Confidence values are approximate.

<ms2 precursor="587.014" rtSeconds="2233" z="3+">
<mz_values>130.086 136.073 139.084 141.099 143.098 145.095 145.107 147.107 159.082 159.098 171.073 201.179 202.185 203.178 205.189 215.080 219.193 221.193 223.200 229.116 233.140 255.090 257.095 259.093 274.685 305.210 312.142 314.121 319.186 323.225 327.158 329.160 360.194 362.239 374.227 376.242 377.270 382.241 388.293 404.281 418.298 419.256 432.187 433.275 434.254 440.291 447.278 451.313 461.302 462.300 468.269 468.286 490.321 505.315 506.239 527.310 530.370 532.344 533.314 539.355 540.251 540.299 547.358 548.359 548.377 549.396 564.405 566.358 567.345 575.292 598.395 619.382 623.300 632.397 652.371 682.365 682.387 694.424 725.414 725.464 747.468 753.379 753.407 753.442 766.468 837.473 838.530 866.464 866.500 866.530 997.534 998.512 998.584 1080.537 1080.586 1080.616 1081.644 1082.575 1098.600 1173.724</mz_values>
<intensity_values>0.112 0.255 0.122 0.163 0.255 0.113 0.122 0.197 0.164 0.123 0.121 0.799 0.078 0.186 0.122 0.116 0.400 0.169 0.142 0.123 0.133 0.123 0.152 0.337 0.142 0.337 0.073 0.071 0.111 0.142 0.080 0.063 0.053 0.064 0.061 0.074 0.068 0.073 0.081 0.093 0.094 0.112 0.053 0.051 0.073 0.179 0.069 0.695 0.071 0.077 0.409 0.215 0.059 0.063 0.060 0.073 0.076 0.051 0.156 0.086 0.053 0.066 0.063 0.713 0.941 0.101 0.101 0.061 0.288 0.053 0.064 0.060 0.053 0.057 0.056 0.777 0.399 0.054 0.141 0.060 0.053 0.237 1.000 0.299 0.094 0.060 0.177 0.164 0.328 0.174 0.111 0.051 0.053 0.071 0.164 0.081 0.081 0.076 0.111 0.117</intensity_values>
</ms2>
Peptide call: (+304.21)-YVDAIMTIPK(+304.21)
Posterior probability: 99%
Mods: an iTRAQ 8-plex tag on the N-terminus and an iTRAQ 8-plex tag on K10 | Formula: C67[13C]14H135N17[15N]2O21S | Calculated monoisotopic mass: 1758.0211 Da | Cleavages seen: 9 of 9 | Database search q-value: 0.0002 | Source protein: UDP-arabinopyranose mutase (Ahy_A04g017468, A0A445DB36) | Position in protein: 189-198 | Precursor neutral mass: 1758.020 Da | Residues whose order the peaks leave open: none
Fragment ions: {"136.073": "Y immonium", "274.685": "y2^2", "447.278": "y5^2", "451.313": "y1", "468.269": "b1", "539.355": "a2", "548.377": "y2", "567.345": "b2", "682.365": "b3", "725.414": "a4", "753.407": "b4", "866.500": "b5", "997.534": "b6", "1080.586": "b7-18", "1098.600": "b7"}

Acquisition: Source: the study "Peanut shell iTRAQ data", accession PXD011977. The biological source of the sample is Arachis hypogaea. Conditions of this sample: run type: fraction series; material: shell; extract: high-pH reversed-phase peptide fraction; itraq channels: mixed treatment conditions. Enzyme: trypsin. Run on TripleTOF 5600.